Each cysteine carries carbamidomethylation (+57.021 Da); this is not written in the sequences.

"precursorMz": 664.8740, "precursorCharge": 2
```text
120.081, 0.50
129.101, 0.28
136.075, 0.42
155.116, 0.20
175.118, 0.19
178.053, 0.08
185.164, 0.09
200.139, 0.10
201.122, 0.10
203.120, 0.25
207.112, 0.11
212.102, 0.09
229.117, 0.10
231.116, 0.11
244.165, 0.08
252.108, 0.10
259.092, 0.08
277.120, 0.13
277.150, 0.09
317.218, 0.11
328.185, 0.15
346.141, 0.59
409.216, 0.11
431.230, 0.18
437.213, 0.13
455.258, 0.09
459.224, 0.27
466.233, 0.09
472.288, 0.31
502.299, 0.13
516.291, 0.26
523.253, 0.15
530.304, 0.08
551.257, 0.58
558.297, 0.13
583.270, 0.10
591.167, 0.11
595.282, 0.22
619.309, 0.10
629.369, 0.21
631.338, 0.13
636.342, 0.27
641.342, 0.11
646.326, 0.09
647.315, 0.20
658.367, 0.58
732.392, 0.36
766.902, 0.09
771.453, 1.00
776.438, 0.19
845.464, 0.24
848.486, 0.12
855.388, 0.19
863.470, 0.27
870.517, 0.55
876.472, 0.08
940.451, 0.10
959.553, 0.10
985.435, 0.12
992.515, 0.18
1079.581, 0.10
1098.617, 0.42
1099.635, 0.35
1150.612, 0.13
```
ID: VMDLVIWPTVR (99%)
Mods: none
Elemental formula: C62H101N15O15S
Theoretical neutral mass: 1327.7322 Da
Precursor error: +0.9 ppm
Residues the ladder does not order: V1-M2, P8-V10
Identified fragments: y1 = 175.118; a2 = 203.120; b2 = 231.116; int DLV = 328.185; b3 = 346.141; a4 = 431.230; y4-NH3 = 455.258; b4 = 459.224; y4 = 472.288; b5 = 558.297; y5-NH3 = 641.342; y5 = 658.367; y6 = 771.453; y7 = 870.517; y9 = 1098.617
Another precursor seems to contribute: THNLEPYFESFINNLR (3+, m/z 665.33): b5 = 595.282; y5 = 629.369; y6 = 776.438; y7 = 863.470; y8 = 992.515

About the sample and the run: The digestion used trypsin. These are HCD spectra acquired on LTQ Orbitrap Elite.